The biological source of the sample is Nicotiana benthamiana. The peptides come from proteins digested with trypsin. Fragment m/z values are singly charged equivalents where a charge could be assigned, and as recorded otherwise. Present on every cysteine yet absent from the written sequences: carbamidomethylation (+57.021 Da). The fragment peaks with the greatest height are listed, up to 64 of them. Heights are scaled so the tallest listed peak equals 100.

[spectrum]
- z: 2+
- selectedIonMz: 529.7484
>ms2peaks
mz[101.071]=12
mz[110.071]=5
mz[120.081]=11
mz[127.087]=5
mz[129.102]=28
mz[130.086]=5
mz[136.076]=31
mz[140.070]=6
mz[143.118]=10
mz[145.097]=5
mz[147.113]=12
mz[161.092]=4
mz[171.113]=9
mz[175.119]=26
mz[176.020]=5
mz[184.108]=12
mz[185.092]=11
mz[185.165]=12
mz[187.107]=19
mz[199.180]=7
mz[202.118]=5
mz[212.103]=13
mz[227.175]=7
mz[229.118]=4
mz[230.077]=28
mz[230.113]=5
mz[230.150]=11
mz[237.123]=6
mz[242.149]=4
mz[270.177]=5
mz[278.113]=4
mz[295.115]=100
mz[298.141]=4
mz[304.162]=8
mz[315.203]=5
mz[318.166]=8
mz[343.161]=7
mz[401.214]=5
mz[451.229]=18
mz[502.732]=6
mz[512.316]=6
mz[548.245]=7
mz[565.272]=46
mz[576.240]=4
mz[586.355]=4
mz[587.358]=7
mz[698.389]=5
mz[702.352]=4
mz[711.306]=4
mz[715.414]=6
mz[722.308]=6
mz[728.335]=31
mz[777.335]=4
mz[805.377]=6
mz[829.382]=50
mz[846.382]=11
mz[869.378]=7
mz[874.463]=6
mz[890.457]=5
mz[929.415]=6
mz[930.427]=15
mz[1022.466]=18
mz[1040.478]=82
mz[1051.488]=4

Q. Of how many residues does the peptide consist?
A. It has 8 residues.

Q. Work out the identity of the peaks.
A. 829.382 -> y6, 565.272 -> y4, 136.076 -> immonium Y, 728.335 -> y5, 175.119 -> y1, 451.229 -> y3, 930.427 -> y7, 212.103 -> b2-H2O, 101.071 -> a1, 120.081 -> immonium F, 304.162 -> y2, 548.245 -> y4-NH3, 230.113 -> b2, 202.118 -> a2, 711.306 -> y5-NH3

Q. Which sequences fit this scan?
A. QTTYNFER
How sure: secure, 99%

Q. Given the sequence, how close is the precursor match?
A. The calculated m/z equals 529.7487; accordingly, the error equals -0.6 ppm.

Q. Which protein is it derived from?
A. RNA helicase (LOC104211157, A0A1U7V0G0, Nicotiana sylvestris), residues 16 to 23; number of other genes with the same peptide: 1.

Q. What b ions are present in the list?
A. b2.